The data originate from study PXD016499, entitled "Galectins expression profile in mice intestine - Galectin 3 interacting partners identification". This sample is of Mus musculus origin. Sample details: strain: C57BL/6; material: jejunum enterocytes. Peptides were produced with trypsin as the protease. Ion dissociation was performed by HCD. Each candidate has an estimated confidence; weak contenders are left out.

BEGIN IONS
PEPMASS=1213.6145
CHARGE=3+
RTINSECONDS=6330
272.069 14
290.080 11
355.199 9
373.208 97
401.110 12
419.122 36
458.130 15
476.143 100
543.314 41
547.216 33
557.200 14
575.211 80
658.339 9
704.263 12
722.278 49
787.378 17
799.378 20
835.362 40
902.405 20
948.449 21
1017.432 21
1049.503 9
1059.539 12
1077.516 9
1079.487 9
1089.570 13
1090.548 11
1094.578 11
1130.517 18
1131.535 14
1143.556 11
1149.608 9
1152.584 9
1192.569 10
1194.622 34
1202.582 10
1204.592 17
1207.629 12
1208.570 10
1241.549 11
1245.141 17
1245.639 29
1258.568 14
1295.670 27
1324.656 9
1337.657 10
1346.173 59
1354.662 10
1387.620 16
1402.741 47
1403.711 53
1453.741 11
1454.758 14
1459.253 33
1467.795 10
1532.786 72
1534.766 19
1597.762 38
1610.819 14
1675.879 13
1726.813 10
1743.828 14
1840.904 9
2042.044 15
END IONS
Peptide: [+42.0106]-C[+57.0215]SEGVFLLTTTPRPVIVEPLEQLDDEDGLPEK (strong)
Modified residues: acetylation on the N-terminus and carbamidomethylation on C1
Monoisotopic mass: 3637.8073 Da
Backbone bonds with an ion: 21 of 31
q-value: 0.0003
Source protein: Splicing factor, proline- and glutamine-rich (Sfpq, Q8VIJ6)
Organism: Mus musculus
Precursor neutral mass: 3637.822 Da
Order not fixed by the main ion series: C1-S2, P12-V17, P19-L20, G28-L29, P30-K32
Fragment assignments: 272.069 b2-H2O, 290.080 b2, 355.199 y3-H2O, 373.208 y3, 401.110 b3-H2O, 419.122 b3, 458.130 b4-H2O, 476.143 b4, 543.314 y5, 547.216 a5, 557.200 b5-H2O, 575.211 b5, 658.339 y6, 704.263 b6-H2O, 722.278 b6, 787.378 y7, 799.378 y14^2, 835.362 b7, 902.405 y8, 948.449 b8, 1017.432 y9, 1049.503 b9, 1059.539 y19-NH3^2, 1130.517 y10, 1194.622 y21^2, 1241.549 y11-NH3, 1245.141 y22^2, 1245.639 y22^2 isotope, 1258.568 y11, 1295.670 y23^2, 1337.657 y24-NH3^2, 1346.173 y24^2, 1387.620 y12, 1402.741 y25^2, 1459.253 y26^2, 1532.786 y27^2, 1597.762 y14, 1726.813 y15, 2042.044 b18